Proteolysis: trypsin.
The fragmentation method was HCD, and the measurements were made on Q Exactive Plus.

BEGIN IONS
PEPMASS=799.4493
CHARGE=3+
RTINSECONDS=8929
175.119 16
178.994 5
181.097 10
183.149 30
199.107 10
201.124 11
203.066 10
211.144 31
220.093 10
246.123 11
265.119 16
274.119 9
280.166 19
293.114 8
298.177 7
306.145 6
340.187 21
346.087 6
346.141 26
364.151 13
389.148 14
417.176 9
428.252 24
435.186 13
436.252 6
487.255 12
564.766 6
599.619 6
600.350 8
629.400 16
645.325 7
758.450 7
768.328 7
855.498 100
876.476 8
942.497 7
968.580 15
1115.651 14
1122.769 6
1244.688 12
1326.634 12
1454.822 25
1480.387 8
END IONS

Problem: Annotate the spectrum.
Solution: 175.119 is y1; 181.097 is int PT-18; 183.149 is int PI-28; 199.107 is int PT; 201.124 is int TV; 211.144 is int PI; 265.119 is a2; 280.166 is int PTV-18; 293.114 is b2; 298.177 is int PTV; 306.145 is int YAA; 340.187 is int PLE; 346.141 is b3-18; 364.151 is b3; 417.176 is b4-18; 428.252 is y7^2+; 435.186 is b4; 487.255 is int PLEF; 629.400 is y5; 645.325 is b6; 758.450 is y6; 855.498 is y7; 942.497 is b9; 968.580 is y8; 1115.651 is y9; 1244.688 is y10; 1454.822 is y12

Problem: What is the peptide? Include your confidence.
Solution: EYAAPIPTVPLEFLPEEIVLR
Confidence: 0.99

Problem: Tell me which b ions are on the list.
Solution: b2, b3, b4, b6 and b9.

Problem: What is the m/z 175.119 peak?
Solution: Identity of m/z 175.119: y1 - the last residue (R), charge 1+.